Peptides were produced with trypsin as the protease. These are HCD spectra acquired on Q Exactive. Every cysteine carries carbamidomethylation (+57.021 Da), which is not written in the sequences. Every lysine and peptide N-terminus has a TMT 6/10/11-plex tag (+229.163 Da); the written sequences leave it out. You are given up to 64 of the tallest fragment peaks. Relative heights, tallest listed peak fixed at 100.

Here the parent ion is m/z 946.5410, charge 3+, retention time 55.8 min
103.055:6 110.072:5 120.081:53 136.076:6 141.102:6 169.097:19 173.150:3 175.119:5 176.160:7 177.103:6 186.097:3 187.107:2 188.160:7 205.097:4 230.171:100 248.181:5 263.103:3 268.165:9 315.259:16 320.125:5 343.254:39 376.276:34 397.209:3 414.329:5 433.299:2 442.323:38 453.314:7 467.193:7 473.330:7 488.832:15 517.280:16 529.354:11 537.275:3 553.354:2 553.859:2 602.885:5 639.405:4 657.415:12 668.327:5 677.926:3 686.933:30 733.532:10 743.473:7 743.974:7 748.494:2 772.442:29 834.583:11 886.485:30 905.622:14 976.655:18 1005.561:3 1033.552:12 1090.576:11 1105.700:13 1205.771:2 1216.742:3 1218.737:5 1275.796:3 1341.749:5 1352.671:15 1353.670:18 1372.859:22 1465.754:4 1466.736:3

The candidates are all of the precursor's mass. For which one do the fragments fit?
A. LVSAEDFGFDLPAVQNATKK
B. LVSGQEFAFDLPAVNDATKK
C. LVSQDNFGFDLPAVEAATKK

Choice C (LVSQDNFGFDLPAVEAATKK).

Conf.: confident
Annotated peaks:
- 230.17: whole tag
- 120.08: Imm-F
- 343.25: b1
- 442.32: b2
- 376.28: y1
- 886.49: b6
- 686.93: y9++
- 772.44: b5
- 1372.86: y9
- 169.10: internal-PA
- 976.66: y5
- 1353.67: b10 isotope
- 315.26: a1
- 1352.67: b10
- 488.83: y5++
- 905.62: y4
- 1105.70: y6
- 1033.55: b7
- 657.42: b4
- 529.35: b3
- 834.58: y3
- 1090.58: b8
- 733.53: y2
- 268.17: internal-PAV
- 743.97: y10++ isotope
- 467.19: internal-FGFD
- 743.47: y10++
- 453.31: y4++
- 141.10: internal-PA-CO
- 177.10: internal-FG-CO
- 320.13: internal-GFD
- 602.89: y7++
- 414.33: a2
- 639.41: b4-H2O
- 205.10: internal-FG
- 1465.75: b11
- 1275.80: y8
- 677.93: y9-H2O++
- 263.10: internal-FD
- 1005.56: a7
- 397.21: internal-DLPA
- 187.11: internal-VS
- 553.86: y6++ isotope
- 553.35: y6++